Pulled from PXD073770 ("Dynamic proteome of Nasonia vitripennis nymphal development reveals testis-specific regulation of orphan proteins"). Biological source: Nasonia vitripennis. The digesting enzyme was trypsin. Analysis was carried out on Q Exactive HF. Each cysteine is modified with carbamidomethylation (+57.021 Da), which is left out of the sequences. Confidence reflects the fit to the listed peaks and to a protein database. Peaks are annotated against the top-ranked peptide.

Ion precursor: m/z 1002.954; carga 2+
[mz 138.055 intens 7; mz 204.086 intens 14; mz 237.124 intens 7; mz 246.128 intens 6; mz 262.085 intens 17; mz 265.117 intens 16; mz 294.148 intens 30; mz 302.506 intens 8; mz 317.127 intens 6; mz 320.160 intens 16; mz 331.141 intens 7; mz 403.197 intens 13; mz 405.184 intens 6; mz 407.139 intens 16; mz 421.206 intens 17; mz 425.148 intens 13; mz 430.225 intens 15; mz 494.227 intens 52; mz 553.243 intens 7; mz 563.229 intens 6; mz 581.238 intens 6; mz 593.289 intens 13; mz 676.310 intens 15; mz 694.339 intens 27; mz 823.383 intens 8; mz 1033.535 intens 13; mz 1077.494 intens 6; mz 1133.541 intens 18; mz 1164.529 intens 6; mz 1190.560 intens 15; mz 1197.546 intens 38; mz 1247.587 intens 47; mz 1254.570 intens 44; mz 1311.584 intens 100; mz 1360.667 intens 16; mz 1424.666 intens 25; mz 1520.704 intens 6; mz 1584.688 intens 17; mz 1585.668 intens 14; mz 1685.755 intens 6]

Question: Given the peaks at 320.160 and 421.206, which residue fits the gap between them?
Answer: The gap comes to 101.046. The residue that fits is threonine (T), residue mass 101.048.

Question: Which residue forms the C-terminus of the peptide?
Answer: It is lysine (K).

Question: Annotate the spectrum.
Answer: 294.15 is y2+ | 494.23 is y4+ | 593.29 is y5+ | 694.34 is y6+ | 823.38 is y7+ | 1197.55 is y10+ | 1254.57 is y11+ | 1424.67 is y13+ | 1584.69 is y14+ | 1685.76 is y15+ | 320.16 is b3+ | 421.21 is b4+ | 581.24 is b5+ | 405.18 is y3-H2O+ | 430.23 is y4-CH4SO+ | 1133.54 is y10-CH4SO+ | 1190.56 is y11-CH4SO+ | 1247.59 is y12-CH4SO+ | 1360.67 is y13-CH4SO+ | 1520.70 is y14-CH4SO+ | 403.20 is b4-H2O+ | 563.23 is b5-H2O+ | 676.31 is b6-H2O+ | 553.24 is a5+ | 237.12 is int YT-CO | 262.09 is int TC | 265.12 is int YT | 331.14 is int CLG | 407.14 is int YTC-H2O | 425.15 is int YTC

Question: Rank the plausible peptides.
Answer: GVYTCLGGPNYETVAEM[+15.9949]K (confidence 99%)

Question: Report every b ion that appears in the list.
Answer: b3, b4 and b5.

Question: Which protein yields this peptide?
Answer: Purine nucleoside phosphorylase (100121298, A0A7M7QQX2), residues 254 to 271.